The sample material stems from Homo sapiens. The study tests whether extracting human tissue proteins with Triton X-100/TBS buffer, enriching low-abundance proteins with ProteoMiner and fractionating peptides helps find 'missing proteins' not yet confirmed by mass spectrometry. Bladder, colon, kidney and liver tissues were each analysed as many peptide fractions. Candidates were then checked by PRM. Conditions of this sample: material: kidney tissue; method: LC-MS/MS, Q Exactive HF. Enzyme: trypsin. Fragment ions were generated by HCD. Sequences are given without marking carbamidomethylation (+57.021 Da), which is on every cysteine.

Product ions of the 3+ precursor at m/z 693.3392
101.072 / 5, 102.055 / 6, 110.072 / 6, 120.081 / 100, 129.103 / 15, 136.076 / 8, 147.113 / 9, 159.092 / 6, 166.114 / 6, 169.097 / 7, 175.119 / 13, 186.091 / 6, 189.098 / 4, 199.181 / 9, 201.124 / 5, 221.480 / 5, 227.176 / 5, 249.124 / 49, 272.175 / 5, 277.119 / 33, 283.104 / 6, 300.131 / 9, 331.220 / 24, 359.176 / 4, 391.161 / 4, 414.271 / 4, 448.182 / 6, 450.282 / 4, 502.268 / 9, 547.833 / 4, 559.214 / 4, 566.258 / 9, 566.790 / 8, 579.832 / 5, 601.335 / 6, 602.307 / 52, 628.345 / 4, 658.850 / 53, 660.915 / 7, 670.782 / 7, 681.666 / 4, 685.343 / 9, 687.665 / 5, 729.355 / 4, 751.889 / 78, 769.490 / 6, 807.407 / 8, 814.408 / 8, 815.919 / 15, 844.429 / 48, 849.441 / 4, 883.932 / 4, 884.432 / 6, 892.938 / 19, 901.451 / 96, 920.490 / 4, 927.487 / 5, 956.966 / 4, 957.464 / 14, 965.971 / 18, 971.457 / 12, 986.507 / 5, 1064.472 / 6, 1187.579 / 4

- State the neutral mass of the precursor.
  Mass (neutral) 2076.996 Da, computed as (m/z − 1.00728) × 3.

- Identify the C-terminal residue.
  It is arginine (R).

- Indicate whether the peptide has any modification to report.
  Nope.

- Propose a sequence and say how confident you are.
  #1 FENGQWIAETGVSGGVDRR 0.99

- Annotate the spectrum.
  imm F 120.081; y17(2+) 901.451; y14(2+) 751.889; y13(2+) 658.850; y12(2+) 602.307; a2 249.124; y16(2+) 844.429; b2 277.119; y2 331.220; y17-NH3(2+) 892.938; y18(2+) 965.971; y15(2+) 815.919; y18-NH3(2+) 957.464; y1 175.119; y10(2+) 502.268; int NGQ 300.131; y15-NH3(2+) 807.407; y11(2+) 566.790; imm E 102.055; y2(2+) 166.114; imm W 159.092; b4 448.182; imm Q 101.072; y10-NH3 986.507; parent-NH3(3+) 687.665; b3 391.161; y18-H2O(2+) 956.966; b5-NH3 559.214

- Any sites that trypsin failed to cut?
  The chain stayed uncut after R18, which makes 1.